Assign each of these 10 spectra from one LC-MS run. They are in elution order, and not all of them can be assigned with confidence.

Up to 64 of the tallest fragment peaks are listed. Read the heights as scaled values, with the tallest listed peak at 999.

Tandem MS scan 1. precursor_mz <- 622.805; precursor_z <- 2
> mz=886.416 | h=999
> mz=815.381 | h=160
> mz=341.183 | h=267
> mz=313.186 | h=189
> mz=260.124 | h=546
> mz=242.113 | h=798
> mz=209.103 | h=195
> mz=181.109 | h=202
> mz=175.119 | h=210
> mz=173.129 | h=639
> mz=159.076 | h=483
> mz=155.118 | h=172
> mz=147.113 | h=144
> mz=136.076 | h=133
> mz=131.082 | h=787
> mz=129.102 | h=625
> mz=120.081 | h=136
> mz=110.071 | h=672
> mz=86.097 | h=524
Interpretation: SATVATC(cam)YLMK (confidence 0.99)
Explained peaks:
86.097: L/I immonium
129.102: y1-H2O
131.082: a2
136.076: Y immonium
147.113: y1
159.076: b2
242.113: b3-H2O
260.124: b3
341.183: b4-H2O
815.381: y6
886.416: y7

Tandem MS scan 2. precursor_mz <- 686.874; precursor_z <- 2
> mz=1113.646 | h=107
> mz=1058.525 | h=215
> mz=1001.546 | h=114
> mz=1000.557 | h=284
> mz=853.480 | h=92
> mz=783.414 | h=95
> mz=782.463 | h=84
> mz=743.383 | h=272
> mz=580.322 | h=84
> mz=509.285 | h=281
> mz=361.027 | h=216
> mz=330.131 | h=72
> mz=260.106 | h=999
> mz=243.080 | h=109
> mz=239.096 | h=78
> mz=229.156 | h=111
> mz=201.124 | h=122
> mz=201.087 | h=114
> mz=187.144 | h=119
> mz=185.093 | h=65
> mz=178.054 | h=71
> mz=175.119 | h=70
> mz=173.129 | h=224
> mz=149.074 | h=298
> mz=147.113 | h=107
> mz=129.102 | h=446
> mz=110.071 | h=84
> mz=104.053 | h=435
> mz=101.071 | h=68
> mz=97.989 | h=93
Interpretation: MQIFATNHVIAK (confidence 0.90)
Explained peaks:
101.071: Q immonium
104.053: M immonium
110.071: H immonium
129.102: y1-H2O
147.113: y1
201.124: y2-NH3
243.080: b2-NH3
260.106: b2
782.463: y7
853.480: y8
1000.557: y9
1113.646: y10

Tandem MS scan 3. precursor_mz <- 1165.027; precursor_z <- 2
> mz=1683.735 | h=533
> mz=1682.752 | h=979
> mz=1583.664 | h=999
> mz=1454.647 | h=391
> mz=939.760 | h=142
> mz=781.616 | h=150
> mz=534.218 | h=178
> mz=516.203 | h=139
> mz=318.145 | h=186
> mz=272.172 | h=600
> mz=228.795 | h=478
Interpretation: SEGPYIVESTDYAQTSAEEPR (confidence 0.90)
Explained peaks:
272.172: y2
318.145: int GPY
516.203: b5-H2O
534.218: b5
1454.647: y13
1583.664: y14
1682.752: y15

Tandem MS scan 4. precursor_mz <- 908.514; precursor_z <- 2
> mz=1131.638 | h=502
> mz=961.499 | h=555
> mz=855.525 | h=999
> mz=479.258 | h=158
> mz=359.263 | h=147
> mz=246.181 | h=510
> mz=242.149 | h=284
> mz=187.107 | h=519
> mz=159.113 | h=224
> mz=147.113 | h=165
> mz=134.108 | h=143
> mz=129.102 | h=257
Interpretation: SVLQEKFEPGQTLIVK (confidence 0.90)
Explained peaks:
129.102: y1-H2O
147.113: y1
159.113: a2
187.107: b2
242.149: int LQ
246.181: y2
359.263: y3
855.525: y8
961.499: b8
1131.638: y10

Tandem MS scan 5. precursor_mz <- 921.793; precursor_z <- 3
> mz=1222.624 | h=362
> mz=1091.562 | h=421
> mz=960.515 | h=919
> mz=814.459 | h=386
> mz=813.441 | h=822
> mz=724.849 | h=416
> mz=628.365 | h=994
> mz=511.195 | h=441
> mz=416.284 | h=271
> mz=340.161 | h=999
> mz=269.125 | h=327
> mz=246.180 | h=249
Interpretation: (pyro)-QMPGGGAPSRPTGGQQAELFGQPDAVVK (confidence 0.90)
Explained peaks:
246.180: y2
269.125: int PGGG
340.161: int PGGGA
416.284: y4
511.195: b6
628.365: y6
813.441: y8
960.515: y9
1091.562: y21++

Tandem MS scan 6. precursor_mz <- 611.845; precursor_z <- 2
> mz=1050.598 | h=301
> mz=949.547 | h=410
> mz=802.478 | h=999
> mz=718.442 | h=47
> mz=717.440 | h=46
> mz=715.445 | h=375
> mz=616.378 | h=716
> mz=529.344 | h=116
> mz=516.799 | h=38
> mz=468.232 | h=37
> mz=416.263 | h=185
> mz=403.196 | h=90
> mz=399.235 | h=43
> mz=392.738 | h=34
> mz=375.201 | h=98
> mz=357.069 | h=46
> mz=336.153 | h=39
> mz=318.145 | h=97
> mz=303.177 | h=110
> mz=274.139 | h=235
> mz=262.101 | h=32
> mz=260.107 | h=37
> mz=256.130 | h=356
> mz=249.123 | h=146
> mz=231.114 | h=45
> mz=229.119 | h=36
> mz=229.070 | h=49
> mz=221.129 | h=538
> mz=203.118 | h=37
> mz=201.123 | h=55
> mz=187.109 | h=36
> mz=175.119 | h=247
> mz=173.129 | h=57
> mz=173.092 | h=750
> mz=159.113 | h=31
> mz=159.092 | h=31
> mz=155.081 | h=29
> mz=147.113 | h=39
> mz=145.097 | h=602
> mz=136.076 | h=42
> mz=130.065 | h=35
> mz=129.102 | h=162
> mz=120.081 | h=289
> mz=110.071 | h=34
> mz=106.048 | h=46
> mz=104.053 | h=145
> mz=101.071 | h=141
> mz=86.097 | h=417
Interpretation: TATFSVSILQR (confidence 0.99)
Explained peaks:
86.097: L/I immonium
101.071: Q immonium
120.081: F immonium
145.097: a2
155.081: b2-H2O
159.113: int SV-CO
173.092: b2
173.129: int SI-CO
175.119: y1
187.109: int SV
201.123: int SI
221.129: int TF-CO
231.114: int TF-H2O
249.123: int TF
256.130: b3-H2O
274.139: b3
303.177: y2
318.145: int TFS-H2O
336.153: int TFS
392.738: y7-H2O++
399.235: y3-NH3
403.196: b4-H2O
416.263: y3
516.799: y9-H2O++
529.344: y4
616.378: y5
715.445: y6
802.478: y7
949.547: y8
1050.598: y9

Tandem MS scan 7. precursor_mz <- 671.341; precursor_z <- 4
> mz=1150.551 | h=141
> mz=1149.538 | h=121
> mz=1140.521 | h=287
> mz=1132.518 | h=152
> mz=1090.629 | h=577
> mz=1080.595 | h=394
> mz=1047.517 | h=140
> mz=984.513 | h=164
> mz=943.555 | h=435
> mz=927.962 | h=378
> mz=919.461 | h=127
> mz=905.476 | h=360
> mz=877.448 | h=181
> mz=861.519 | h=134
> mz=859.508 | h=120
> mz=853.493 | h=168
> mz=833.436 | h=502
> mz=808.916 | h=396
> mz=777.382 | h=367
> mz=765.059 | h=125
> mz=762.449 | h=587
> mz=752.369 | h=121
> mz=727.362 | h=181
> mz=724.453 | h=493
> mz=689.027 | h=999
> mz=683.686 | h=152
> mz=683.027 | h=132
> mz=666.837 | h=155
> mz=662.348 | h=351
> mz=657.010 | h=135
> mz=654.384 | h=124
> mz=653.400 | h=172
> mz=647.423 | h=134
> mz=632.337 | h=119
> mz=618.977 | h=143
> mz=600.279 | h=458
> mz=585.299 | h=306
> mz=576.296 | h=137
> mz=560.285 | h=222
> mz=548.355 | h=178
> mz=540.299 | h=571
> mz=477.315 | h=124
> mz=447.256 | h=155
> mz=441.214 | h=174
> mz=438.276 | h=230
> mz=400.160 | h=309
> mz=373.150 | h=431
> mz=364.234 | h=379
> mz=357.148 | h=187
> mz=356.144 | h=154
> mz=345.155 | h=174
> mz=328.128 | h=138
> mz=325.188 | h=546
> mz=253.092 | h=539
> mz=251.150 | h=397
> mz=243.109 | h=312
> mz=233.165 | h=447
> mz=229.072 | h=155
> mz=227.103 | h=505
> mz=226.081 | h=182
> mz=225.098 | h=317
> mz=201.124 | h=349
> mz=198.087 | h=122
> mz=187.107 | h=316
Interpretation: QNFLDPLTHLQNNELKDVNHHR (confidence 0.99)
Explained peaks:
225.098: b2-H2O
226.081: b2-NH3
243.109: b2
373.150: b3-NH3
585.299: y14+++
600.279: b5-H2O
618.977: y15+++
662.348: y5
666.837: parent-H2O++++
689.027: y17+++
727.362: y18+++
752.369: y12++
765.059: y19+++
777.382: y6
808.916: y13++
877.448: y14++
905.476: y7
919.461: y15-NH3++
927.962: y15++
984.513: y16++

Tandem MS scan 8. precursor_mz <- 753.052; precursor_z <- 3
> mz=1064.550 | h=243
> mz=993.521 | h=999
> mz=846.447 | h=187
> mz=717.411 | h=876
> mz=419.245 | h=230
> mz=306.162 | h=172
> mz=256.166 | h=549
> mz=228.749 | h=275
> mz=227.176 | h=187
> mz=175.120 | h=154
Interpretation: AALLNQYYQQAFEGQLIMR (confidence 0.90)
Explained peaks:
175.120: y1
227.176: int LL
256.166: b3
306.162: y2
419.245: y3
717.411: y6
846.447: y7
993.521: y8
1064.550: y9

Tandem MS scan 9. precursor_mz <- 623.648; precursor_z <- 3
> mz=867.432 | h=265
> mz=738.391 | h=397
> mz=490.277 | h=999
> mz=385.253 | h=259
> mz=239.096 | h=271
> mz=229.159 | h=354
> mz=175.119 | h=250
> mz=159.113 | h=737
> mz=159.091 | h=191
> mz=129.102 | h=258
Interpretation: KFDLNTPWETFPAFR (confidence 0.90)
Explained peaks:
159.091: W immonium
175.119: y1
490.277: y4
738.391: y6
867.432: y7

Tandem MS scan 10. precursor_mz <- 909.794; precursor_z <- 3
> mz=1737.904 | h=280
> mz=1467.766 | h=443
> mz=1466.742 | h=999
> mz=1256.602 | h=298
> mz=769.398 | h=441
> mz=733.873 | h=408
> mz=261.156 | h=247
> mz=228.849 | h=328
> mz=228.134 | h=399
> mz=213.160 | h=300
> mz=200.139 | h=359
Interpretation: NIDKTAAEFGLTPIENMLSHQLER (confidence 0.60)
Explained peaks:
200.139: a2
228.134: b2
733.873: y12++
769.398: y6
1256.602: y10
1466.742: y12
1737.904: y15

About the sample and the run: Species of origin: Caenorhabditis elegans. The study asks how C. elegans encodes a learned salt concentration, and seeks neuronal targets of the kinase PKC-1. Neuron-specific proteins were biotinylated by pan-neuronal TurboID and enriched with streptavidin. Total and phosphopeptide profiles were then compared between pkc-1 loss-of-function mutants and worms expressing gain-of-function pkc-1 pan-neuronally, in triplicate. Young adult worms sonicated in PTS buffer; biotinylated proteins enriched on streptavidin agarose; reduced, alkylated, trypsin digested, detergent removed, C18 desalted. Recorded for this sample: material: whole animals, neuronal proteins labelled by TurboID; genotype: pan-neuronal pkc-1(A160E) gain of function; pan-neuronal TurboID; time: young adult; extract: streptavidin-enriched proteins, total peptides. Protein digestion was performed with trypsin. Which instrument and fragmentation? Q Exactive HF and HCD.